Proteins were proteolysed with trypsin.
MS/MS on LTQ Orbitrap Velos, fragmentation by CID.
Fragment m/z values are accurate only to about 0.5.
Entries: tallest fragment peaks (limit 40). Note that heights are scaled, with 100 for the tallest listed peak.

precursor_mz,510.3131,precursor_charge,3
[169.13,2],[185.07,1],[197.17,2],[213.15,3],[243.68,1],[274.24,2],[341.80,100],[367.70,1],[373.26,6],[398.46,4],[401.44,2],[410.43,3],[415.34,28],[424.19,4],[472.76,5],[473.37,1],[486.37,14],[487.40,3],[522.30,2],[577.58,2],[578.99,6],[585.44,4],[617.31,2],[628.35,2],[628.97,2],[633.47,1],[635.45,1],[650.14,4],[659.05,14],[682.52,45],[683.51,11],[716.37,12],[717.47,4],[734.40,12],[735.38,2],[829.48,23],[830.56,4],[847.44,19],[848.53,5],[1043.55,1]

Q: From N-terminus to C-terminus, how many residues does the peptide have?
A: 13 residues.

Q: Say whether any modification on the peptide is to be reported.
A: No, nothing to report.

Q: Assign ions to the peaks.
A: y2 +VR 274.24; y3 +V 373.26; y4 +L 486.37; y5 +V 585.44; y6 +P 682.52; y6^2+ 341.80; y7^2+ +I 398.46; y11^2+ 659.05; b2 +VL 213.15; b6 734.40; b7 +I 847.44; b7^2+ 424.19; b8^2+ +P 472.76; b10^2+ +VL 578.99; b11^2+ +V 628.35; y11-18^2+ 650.14; b6-18 716.37; b7-18 829.48; b7-18^2+ 415.34; y4 iso1 487.40; y6 iso1 683.51; b6-18 iso1 717.47; b6 iso1 735.38; b7-18 iso1 830.56; b7 iso1 848.53

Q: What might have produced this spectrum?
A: VLYWATIPVLVVR
Match probability: 99%